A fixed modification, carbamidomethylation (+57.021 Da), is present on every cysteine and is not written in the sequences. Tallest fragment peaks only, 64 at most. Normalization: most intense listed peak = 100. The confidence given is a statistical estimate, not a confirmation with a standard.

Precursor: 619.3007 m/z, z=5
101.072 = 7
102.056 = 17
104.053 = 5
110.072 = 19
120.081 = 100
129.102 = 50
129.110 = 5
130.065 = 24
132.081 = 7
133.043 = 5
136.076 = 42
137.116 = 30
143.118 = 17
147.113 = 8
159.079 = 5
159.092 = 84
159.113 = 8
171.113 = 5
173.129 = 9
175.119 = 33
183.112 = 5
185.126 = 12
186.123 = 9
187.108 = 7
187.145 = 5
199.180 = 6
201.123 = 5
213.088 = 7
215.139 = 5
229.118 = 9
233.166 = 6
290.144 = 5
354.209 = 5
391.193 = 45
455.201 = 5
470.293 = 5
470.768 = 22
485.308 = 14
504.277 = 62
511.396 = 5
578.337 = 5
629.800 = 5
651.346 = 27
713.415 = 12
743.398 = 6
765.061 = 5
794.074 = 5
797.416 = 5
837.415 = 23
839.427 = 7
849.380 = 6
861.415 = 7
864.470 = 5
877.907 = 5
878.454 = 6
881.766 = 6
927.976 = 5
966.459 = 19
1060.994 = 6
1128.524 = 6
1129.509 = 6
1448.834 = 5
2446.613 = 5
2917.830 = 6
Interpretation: GKSVILDCTPTGTHDHYMLEWFLTDR 90%
Modifications: only the fixed ones
Calculated mass: 3091.4532 Da
Precursor error: +4.5 ppm
Taxon: Homo sapiens
Observed mass: 3091.467 Da
Order not shown by the fragments: G1-K2, S3-I5, L6-D7, C8-L19
Ions assigned: 175.119 [y1]; 290.144 [y2]; 391.193 [y3]; 504.277 [y4]; 651.346 [y5]; 837.415 [y6]; 966.459 [y7]; 186.123 [b2]; 485.308 [b5]; 713.415 [b7]; 1128.524 [b20 2+]; 354.209 [b4-H2O]; 159.113 [SV-CO internal]; 187.108 [SV internal]; 187.145 [LT-CO internal]; 201.123 [LD-CO internal]; 215.139 [LT internal]; 229.118 [LD internal]; 102.056 [immonium E]; 104.053 [immonium M]; 110.072 [immonium H]; 120.081 [immonium F]; 133.043 [immonium C(cam)]; 136.076 [immonium Y]; 159.092 [immonium W]

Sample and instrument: The sample comes from Homo sapiens. Experimental condition: material: FFPE prostate tissue; extract: whole cell protein extract; method: super-SILAC spike-in, SAX fractionation, Q Exactive. Proteolysis: trypsin. How were the ions fragmented? By HCD.